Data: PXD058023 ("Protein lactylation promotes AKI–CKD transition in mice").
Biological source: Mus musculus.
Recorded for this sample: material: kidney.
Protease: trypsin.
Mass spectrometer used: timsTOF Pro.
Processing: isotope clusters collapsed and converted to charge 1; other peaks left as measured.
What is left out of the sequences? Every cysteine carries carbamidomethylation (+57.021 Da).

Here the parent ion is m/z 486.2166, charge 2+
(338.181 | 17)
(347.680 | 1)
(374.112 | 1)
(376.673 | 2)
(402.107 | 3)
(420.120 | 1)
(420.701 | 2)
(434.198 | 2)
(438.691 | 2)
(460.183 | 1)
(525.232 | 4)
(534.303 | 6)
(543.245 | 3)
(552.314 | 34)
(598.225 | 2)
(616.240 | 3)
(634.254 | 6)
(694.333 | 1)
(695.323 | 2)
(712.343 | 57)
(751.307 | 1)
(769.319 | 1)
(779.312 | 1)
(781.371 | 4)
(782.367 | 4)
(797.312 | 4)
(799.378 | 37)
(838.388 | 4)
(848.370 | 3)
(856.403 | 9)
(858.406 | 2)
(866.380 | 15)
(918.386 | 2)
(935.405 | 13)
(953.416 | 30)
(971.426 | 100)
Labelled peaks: parent (971.426), y4 (712.343), y5 (799.378), y3 (552.314), y2 (338.181), y6 (856.403), y3-H2O (534.303), b5 (634.254), y6-H2O (838.388), b6 (797.312), y5-H2O (781.371), b5-H2O (616.240), b4-H2O (402.107), y4-NH3 (695.323), b6-H2O (779.312), b4 (420.120), a6 (769.319), y4-H2O (694.333)
What it could be:
1) DGSCK[+86.0368]YR (confidence 90%)
Modifications: hydroxyisobutyrylation on K5
Mass error: +0.8 ppm
Intensity explained: 76%
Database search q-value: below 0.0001
From protein: Procathepsin L (Ctsl, P06797)
Precursor neutral mass: 970.419 Da
Order taken from the database: none